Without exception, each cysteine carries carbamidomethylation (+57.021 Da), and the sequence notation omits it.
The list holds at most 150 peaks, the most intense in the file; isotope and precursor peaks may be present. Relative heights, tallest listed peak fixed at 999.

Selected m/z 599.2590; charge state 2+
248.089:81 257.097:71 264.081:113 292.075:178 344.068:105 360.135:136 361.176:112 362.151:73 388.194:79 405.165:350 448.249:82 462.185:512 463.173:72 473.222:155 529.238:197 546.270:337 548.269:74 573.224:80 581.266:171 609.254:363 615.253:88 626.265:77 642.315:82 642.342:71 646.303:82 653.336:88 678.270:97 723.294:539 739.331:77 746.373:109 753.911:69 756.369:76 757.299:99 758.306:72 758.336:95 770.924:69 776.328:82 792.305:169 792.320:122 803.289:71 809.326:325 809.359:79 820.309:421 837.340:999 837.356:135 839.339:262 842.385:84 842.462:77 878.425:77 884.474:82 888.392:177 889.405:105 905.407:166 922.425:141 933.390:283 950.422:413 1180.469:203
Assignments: 248.089 -> y2 | 264.081 -> a2 | 292.075 -> b2 | 361.176 -> y3 | 405.165 -> b3 | 462.185 -> b4 | 609.254 -> b5 | 723.294 -> b6 | 776.328 -> y7-NH3 | 820.309 -> b7-NH3 | 837.340 -> b7 | 922.425 -> a8 | 933.390 -> b8-NH3 | 950.422 -> b8
Candidates:
1) CMLGFNNIND 99%
Molecular formula: C49H76N14O17S2 | Explained intensity: 48% | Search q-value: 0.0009 | Protein match: Uncharacterized protein (A0A6M4B9T0) | Location: 713-722 | Peptide ends: one end was not made by the enzyme | Stretches of unproven order: C1-M2, N9-D10

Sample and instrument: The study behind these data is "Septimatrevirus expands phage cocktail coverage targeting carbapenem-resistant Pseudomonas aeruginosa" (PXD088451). The protein sample was treated with trypsin for digestion. MS used: timsTOF HT.